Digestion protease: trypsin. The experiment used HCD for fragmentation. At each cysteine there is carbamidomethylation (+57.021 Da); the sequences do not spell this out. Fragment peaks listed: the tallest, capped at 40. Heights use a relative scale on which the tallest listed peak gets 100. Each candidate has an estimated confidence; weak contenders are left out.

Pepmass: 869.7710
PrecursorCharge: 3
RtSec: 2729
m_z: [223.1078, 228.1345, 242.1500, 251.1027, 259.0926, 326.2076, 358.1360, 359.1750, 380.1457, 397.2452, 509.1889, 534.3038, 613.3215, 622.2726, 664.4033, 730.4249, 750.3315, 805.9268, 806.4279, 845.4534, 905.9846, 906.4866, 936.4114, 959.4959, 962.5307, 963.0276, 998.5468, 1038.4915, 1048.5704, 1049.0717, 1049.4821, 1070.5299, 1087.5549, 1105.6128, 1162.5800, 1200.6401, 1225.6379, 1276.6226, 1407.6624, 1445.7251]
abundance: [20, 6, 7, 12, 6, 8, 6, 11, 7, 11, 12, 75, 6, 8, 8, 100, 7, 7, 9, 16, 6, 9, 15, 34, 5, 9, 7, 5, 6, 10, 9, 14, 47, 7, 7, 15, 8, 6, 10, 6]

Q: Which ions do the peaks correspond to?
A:
| m/z | ion |
|---|---|
| 223.1078 | a2 |
| 228.1345 | internal-LN |
| 242.1500 | internal-LQ |
| 251.1027 | b2 |
| 259.0926 | internal-EE |
| 358.1360 | internal-QND |
| 359.1750 | internal-LNM |
| 380.1457 | b3 |
| 509.1889 | b4 |
| 534.3038 | y4 |
| 622.2726 | b5 |
| 730.4249 | y6 |
| 750.3315 | b6 |
| 845.4534 | y7 |
| 936.4114 | b7 |
| 959.4959 | y8 |
| 1070.5299 | y9-NH3 |
| 1087.5549 | y9 |
| 1162.5800 | b9 |
| 1200.6401 | y10 |
| 1276.6226 | b10 |
| 1407.6624 | b11 |
| 1445.7251 | y12 |

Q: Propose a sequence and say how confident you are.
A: SYEELQWLLNMIQNDPVPYVR
Certainty: 0.99

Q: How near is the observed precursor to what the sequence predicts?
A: Referenced to the computed m/z of 869.7686, the error is +2.8 ppm.